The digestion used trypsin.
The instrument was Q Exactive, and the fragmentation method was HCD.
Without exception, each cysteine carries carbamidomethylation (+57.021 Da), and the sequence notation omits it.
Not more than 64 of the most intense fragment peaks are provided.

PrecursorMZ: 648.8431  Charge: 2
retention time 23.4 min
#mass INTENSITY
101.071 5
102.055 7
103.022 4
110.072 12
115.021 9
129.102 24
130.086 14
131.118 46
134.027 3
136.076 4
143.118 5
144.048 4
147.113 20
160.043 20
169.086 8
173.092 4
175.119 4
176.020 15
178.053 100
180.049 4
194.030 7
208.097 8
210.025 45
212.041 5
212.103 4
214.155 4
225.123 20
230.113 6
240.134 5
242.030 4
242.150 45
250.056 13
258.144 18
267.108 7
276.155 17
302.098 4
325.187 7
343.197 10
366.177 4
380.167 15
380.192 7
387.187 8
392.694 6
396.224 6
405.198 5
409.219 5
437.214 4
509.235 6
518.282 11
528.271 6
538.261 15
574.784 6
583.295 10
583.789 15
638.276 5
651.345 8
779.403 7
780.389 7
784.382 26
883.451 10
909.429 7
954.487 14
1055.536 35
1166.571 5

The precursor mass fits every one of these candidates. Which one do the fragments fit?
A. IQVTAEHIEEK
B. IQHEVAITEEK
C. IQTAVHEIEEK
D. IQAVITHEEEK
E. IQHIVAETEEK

The answer is C, IQTAVHEIEEK.

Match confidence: confident, 99%
Fragment annotation:
| m/z | ion |
|---|---|
| 242.150 | b2 |
| 1055.536 | y9 |
| 784.382 | y6 |
| 129.102 | y1-H2O |
| 147.113 | y1 |
| 225.123 | b2-NH3 |
| 258.144 | y2-H2O |
| 276.155 | y2 |
| 583.789 | y10-NH3++ |
| 130.086 | y1-NH3 |
| 954.487 | y8 |
| 110.072 | immonium H |
| 518.282 | y4 |
| 883.451 | y7 |
| 343.197 | b3 |
| 583.295 | y10-H2O++ |
| 387.187 | y3-H2O |
| 267.108 | int(HE) |
| 325.187 | b3-H2O |
| 102.055 | immonium E |
| 380.192 | int(HEI) |
| 779.403 | b7 |
| 392.694 | y6++ |
| 528.271 | y9++ |
| 230.113 | int(QT) |
| 396.224 | b4-H2O |
| 509.235 | int(HEIE) |
| 409.219 | int(TAVH) |
| 101.071 | immonium Q |
| 405.198 | y3 |
| 1166.571 | y10-NH3 |
| 437.214 | int(AVHE) |
| 214.155 | a2 |
| 173.092 | int(TA) |
| 212.103 | int(QT-H2O) |
| 366.177 | int(VHE) |